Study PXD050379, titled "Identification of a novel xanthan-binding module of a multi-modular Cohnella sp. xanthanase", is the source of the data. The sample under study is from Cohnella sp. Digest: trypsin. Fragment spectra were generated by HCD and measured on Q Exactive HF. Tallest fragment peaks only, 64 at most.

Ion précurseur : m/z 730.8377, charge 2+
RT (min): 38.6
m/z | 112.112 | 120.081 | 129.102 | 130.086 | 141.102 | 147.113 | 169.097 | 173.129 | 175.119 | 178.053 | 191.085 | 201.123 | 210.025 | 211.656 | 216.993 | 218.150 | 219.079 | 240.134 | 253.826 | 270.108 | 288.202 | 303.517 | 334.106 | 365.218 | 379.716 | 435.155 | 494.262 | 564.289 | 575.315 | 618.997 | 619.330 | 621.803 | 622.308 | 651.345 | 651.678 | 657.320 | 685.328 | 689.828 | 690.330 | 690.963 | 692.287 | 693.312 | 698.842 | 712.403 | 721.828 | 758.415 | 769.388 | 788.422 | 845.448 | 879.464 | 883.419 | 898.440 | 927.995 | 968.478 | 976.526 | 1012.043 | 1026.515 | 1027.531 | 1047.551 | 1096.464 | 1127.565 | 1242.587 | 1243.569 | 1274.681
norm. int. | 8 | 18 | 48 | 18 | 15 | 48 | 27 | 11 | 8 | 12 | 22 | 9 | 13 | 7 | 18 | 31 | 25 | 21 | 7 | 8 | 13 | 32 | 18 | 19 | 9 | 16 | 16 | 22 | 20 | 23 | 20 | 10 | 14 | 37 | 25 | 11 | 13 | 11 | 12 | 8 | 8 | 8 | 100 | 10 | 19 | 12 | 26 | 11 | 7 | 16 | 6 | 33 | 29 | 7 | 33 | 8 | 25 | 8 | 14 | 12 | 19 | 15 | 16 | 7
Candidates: {"M(ox)ADTKEFQEFAK": "99%"}
Theoretical neutral mass: 1459.6653 Da; Cleavages seen: 11 of 11; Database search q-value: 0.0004; Source protein: ABC transporter substrate-binding protein (KB449_10490, A0ABT6TEX3); Observed mass: 1459.661 Da
Fragment matches: 120.081 imm(F) | 129.102 y1-H2O | 130.086 y1-NH3 | 147.113 y1 | 191.085 a2 | 201.123 y2-NH3 | 218.150 y2 | 219.079 b2 | 270.108 b3-CH4SO | 334.106 b3 | 365.218 y3 | 435.155 b4 | 494.262 y4 | 564.289 y9^2 | 621.803 y10^2 | 622.308 y5 | 657.320 y11^2 | 692.287 b6 | 698.842 parent-CH4SO^2 | 721.828 parent-H2O^2 | 769.388 y6 | 898.440 y7 | 1026.515 y8 | 1096.464 b9 | 1127.565 y9 | 1242.587 y10